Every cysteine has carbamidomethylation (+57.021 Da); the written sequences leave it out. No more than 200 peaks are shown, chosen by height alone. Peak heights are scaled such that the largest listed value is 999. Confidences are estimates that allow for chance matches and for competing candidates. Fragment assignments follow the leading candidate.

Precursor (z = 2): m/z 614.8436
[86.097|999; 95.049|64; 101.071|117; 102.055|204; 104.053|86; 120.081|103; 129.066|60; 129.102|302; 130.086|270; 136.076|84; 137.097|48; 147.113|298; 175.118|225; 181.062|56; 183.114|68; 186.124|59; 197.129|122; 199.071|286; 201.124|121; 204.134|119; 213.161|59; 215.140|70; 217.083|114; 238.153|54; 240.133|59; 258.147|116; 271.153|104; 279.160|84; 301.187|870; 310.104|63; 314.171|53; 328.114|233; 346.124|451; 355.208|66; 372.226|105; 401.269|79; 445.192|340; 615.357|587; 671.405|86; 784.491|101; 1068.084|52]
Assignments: Imm-L/I = 86.097; a1 = 102.055; y1-18 = 129.102; y1-17 = 130.086; y1 = 147.113; y2-18 = 186.124; b2-18 = 199.071; y2 = 204.134; internal VL = 213.161; b2 = 217.083; internal VSA-18 = 240.133; internal VSA = 258.147; y6-17^2 = 271.153; y3 = 301.187; b3-18 = 328.114; b3 = 346.124; y4 = 372.226; b4 = 445.192; y7 = 671.405; y8 = 784.491
Call: (ac)-SSEVLLVSAPGK
Estimated probability: 99%
Mods: acetylation on the N-terminus
Theoretical neutral mass: 1227.6711 Da
Precursor error: +1.3 ppm
Share of listed intensity explained: 70%
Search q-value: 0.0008
Protein: Mevalonate kinase (MVK, A0ABI8AGV2)
Measured neutral mass: 1227.673 Da

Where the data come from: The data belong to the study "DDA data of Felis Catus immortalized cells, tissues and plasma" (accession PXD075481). The sample analysed here came from Felis catus. Resource study building a PeptideAtlas of the domestic cat proteome from immortalized feline cell lines, several tissues and serum using DDA proteomics. Tissues come from a single healthy cat, acquired as technical replicate runs; the aim is identification coverage, not comparison between groups. Sample details: material: brain tissue; health: healthy. The enzyme used for digestion was trypsin. Fragmentation by HCD; spectra measured on Q Exactive HF.